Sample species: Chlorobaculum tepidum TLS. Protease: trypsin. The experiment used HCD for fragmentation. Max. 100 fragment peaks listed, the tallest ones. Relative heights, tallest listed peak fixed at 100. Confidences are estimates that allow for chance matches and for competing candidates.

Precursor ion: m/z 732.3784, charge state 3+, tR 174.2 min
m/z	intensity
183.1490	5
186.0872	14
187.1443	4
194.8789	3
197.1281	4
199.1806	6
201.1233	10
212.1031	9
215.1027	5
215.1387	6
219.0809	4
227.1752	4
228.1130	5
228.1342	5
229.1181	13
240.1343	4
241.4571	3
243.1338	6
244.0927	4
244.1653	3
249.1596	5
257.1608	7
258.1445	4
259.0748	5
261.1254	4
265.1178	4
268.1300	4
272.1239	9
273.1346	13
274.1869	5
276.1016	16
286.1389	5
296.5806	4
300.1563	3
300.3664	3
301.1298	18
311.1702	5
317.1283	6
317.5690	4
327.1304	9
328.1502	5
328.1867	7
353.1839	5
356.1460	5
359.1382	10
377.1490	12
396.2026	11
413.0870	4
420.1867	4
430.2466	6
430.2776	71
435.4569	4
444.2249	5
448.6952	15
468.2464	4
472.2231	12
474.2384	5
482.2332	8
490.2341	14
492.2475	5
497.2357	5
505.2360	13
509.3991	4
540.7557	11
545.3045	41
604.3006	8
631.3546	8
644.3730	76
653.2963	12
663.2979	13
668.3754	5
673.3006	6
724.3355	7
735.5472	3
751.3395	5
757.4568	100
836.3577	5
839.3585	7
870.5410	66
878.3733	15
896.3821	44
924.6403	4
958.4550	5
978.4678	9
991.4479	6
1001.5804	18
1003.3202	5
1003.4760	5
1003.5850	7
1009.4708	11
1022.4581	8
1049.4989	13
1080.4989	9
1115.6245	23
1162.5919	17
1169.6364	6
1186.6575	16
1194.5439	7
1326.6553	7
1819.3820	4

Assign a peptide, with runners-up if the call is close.
M[+15.9949]QTIYADGIANMLLVDGVVR - 99%

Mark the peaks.
m/z 186.09: internal AN
m/z 187.14: internal TI-CO
m/z 197.13: internal TI-H2O
m/z 199.18: internal LL-CO
m/z 212.10: b2-CH4SO+
m/z 215.10: internal VD
m/z 215.14: internal TI
m/z 227.18: internal LL
m/z 244.09: internal ADG
m/z 257.16: y2-NH3+
m/z 259.07: b2-NH3+
m/z 272.12: internal VDG
m/z 274.19: y2+
m/z 276.10: b2+
m/z 286.14: internal DGI
m/z 317.13: internal ANM
m/z 328.19: internal LVD
m/z 359.14: b3-H2O+
m/z 377.15: b3+
m/z 430.28: y4+
m/z 472.22: b4-H2O+
m/z 490.23: b4+
m/z 545.30: y5+
m/z 644.37: y6+
m/z 653.30: b5+
m/z 724.34: b6+
m/z 757.46: y7+
m/z 839.36: b7+
m/z 870.54: y8+
m/z 878.37: b8-H2O+
m/z 896.38: b8+
m/z 991.45: b9-H2O+
m/z 1001.58: y9+
m/z 1009.47: b9+
m/z 1080.50: b10+
m/z 1115.62: y10+
m/z 1169.64: y11-NH3+
m/z 1186.66: y11+
m/z 1194.54: b11+

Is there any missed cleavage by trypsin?
It has none.

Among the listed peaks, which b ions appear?
b2, b3, b4, b5, b6, b7, b8, b9, b10 and b11.

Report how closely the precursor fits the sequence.
Calculation gives m/z 732.3781, hence an error of +0.3 ppm.